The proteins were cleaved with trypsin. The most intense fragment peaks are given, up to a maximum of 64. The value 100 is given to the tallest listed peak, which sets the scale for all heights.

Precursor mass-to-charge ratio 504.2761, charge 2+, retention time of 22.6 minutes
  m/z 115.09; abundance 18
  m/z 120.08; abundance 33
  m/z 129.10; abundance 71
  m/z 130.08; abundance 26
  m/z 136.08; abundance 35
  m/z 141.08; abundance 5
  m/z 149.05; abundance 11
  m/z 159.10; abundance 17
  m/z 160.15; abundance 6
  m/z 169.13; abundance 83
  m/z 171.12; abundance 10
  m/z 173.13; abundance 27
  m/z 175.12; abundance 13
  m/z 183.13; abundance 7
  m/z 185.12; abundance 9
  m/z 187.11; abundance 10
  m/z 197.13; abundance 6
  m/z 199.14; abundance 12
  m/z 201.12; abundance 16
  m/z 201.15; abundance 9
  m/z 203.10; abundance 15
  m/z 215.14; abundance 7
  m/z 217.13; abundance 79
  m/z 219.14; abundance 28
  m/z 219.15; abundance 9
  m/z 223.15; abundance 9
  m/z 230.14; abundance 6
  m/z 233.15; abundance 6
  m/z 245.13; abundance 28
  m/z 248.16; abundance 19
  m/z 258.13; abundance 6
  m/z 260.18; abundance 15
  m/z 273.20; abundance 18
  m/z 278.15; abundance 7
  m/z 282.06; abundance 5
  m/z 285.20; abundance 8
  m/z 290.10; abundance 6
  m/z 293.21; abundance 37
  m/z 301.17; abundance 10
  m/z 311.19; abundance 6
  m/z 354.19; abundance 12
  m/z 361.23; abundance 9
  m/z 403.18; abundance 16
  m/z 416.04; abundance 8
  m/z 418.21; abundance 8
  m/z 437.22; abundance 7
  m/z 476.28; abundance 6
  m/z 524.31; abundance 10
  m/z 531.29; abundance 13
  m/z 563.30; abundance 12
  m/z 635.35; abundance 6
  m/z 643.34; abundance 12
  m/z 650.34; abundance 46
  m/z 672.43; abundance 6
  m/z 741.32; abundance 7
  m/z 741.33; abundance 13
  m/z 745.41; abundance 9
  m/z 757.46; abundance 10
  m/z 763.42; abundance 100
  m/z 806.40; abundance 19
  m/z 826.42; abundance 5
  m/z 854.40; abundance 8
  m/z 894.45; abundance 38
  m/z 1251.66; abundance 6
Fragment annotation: [(217.13, "a2"), (245.13, "b2"), (248.16, "y2"), (403.18, "internal-LSSD"), (563.30, "y5"), (650.34, "y6"), (745.41, "y7-H2O"), (763.42, "y7"), (894.45, "y8")]
Likeliest peptide: LMLSSDITK (confidence 99%)
Mass error: +0.8 ppm
Share of listed intensity explained: 31%
Residues whose order the peaks leave open: S5-I7, T8-K9